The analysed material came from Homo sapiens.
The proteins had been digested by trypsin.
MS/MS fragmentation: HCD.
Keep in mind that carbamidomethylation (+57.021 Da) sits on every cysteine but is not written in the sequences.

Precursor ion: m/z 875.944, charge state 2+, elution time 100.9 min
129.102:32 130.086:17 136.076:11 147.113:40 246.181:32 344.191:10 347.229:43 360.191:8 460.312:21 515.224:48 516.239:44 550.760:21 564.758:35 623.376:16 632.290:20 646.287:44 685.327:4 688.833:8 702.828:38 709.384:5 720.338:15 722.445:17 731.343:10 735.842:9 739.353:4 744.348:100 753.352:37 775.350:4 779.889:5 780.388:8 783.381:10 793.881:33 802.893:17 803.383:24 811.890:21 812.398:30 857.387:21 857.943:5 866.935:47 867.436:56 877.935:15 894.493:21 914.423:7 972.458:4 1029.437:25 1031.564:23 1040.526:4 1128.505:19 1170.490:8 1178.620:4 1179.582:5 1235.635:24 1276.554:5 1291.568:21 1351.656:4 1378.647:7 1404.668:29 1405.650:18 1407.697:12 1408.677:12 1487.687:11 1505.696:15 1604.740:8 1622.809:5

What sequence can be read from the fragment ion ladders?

Precursor m/z 875.944, charge 2+, neutral mass 1749.873 Da.

y fragments, read from the C-terminus, starting with one water and one proton (19.018):
y1 147.113: +128.095 = K
y2 246.181: +99.068 = V
y3 347.229: +101.048 = T
y4 460.312: +113.083 = L/I
y5 623.376: +163.064 = Y
y6 722.445: +99.069 = V
y8 894.493: +172.048 = a gap that fits D + G (order open)
y9 1031.564: +137.071 = H
y10 1178.620: +147.056 = F
y11 1235.635: +57.015 = G
y13 1407.697: +172.062 = a gap that fits D + G (order open)
From: last y ion; to: whole peptide (MH+); difference: 343.18 = an unassigned stretch

Start at 1.007 (a proton) and follow the b series from the N-terminus:
b 344.191: +343.184 = an unassigned stretch
b 516.239: +172.048 = a gap that fits D + G (order open)
b 720.338: +204.099 = a gap that fits F + G (order open)
b 857.387: +137.049 = H
b 914.423: +57.036 = G
b 1029.437: +115.014 = D
b 1128.505: +99.068 = V
b 1291.568: +163.063 = Y
b 1404.668: +113.100 = L/I
b 1505.696: +101.028 = T
Remaining mass between the last b ion and MH+ - H2O: 227.17 = a gap that fits K + V (order open)

The steps fix {343.184}{172.048}GFHGDVYLTVK, where a mass stands for residues that they leave open. Any L could be I.

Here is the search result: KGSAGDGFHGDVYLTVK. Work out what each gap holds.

343.184: KGSA, 343.186 by calculation
172.048: GD, 172.048 by calculation
The whole peptide comes to 1749.869 Da, against 1749.873 measured.

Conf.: secure, 99%
Peak annotations:
b15-H2O++	744.348
p-NH3++	867.436
b11++	515.224
p-H2O++	866.935
b13++	646.287
b6	516.239
y3	347.229
y1	147.113
b14++	702.828
b15++	753.352
b12++	564.758
b16-H2O++	793.881
y1-H2O	129.102
y2	246.181
y16++ 13C	812.398
b14	1404.668
b11	1029.437
y11	1235.635
y16-NH3++	803.383
y9	1031.564
b9	857.387
y4	460.312
b13	1291.568
y8	894.493
y16++	811.890
b12	1128.505
y6	722.445
b16++	802.893
y1-NH3	130.086
y5	623.376
b8	720.338
b15	1505.696
y13	1407.697
b15-H2O	1487.687
immonium Y	136.076
b4	344.191
y14-NH3++	731.343
y15++	783.381
b10	914.423
y10	1178.620